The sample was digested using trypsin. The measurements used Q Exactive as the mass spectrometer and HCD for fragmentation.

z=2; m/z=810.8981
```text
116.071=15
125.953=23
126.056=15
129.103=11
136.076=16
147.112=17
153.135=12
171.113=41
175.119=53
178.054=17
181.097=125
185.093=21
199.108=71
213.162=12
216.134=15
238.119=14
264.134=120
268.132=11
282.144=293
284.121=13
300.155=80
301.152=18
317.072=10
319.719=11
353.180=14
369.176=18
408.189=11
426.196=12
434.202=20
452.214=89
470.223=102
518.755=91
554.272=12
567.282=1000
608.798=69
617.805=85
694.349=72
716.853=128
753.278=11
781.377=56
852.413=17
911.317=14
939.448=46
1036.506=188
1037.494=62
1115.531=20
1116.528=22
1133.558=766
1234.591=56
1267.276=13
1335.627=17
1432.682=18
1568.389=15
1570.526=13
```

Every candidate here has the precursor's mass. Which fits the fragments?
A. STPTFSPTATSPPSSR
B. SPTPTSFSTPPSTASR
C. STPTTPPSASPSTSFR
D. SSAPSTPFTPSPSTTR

The answer is C, STPTTPPSASPSTSFR. Matched ions (b and y): 5 for A, 2 for B, 14 for C and 1 for D.

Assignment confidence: very high
Peak labels:
175.119  y1
694.349  y6
781.377  y7
852.413  y8
939.448  y9
470.223  y9++
1036.506  y10
518.755  y10++
1133.558  y11
567.282  y11++
1234.591  y12
617.805  y12++
1432.682  y14
716.853  y14++
1115.531  y11-H2O
1116.528  y11-NH3
608.798  y12-H2O++
268.132  b3-H2O
369.176  b4-H2O
171.113  internal TP-CO
181.097  internal TP-H2O
185.093  internal PS
199.108  internal TP
264.134  internal PPS-H2O
282.144  internal PPS
300.155  internal TPT
353.180  internal PPSA